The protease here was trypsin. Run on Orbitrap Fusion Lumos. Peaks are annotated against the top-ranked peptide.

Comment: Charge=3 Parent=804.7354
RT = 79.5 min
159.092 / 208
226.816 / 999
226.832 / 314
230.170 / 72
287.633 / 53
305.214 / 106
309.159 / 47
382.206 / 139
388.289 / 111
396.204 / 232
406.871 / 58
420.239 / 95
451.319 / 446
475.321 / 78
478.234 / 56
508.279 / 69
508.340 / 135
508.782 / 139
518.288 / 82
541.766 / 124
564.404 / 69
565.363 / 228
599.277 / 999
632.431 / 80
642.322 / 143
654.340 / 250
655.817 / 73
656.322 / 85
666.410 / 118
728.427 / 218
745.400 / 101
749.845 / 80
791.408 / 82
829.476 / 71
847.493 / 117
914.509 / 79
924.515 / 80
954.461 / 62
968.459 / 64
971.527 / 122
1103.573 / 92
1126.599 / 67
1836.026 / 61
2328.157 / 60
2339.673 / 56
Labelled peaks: 159.092 [W immonium]; 305.214 [whole tag]; 396.204 [b4 2+]; 420.239 [b1]; 451.319 [y1]; 541.766 [b6 2+]; 565.363 [y2]; 599.277 [b7 2+]; 654.340 [b3]; 655.817 [b8 2+]; 656.322 [b8 2+ M+1]; 728.427 [y3]; 749.845 [b10 2+]; 791.408 [b4]; 914.509 [y4]; 954.461 [b5]; 971.527 [y5]
ID: [TMTpro]-DFSHYQDIMGWYNK[TMTpro]
Match confidence: very high
Chemical formula: C99[13C]14H160N22[15N]4O30S; Theoretical neutral mass: 2411.1865 Da; Share of listed intensity explained: 50%; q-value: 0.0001; Neutral mass: 2411.184 Da; Order not fixed by the main ion series: F2-S3